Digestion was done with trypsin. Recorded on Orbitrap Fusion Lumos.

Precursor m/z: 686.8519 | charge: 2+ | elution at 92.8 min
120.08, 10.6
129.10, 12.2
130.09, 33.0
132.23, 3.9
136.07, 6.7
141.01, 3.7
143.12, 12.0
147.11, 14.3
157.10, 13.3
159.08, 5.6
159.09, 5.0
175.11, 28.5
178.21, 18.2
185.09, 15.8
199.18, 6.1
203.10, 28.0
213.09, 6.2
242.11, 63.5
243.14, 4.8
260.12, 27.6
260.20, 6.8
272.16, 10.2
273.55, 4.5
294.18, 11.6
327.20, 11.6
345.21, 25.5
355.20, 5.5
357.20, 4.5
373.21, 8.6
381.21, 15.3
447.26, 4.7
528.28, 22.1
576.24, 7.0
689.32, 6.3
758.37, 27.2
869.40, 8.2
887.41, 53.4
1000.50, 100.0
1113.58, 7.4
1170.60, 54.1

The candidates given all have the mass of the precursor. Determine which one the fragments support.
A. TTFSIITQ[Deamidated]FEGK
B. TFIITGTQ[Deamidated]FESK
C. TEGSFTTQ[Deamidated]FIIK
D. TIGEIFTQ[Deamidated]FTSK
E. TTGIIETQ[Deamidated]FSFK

Answer: E
b and y ions matched to peaks: 3 for A, 1 for B, 2 for C, 2 for D and 12 for E.

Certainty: 0.95
Annotated peaks: 1000.50 y8, 242.11 b3-H2O, 1170.60 y10, 887.41 y7, 130.09 y1-NH3, 175.11 a2, 203.10 b2, 260.12 b3, 758.37 y6, 345.21 a4, 528.28 y4, 185.09 b2-H2O, 381.21 y3, 147.11 y1, 129.10 y1-H2O, 294.18 y2, 120.08 imm(F), 272.16 TGI internal, 373.21 b4, 869.40 y7-H2O, 1113.58 y9, 159.08 TG internal, 355.20 b4-H2O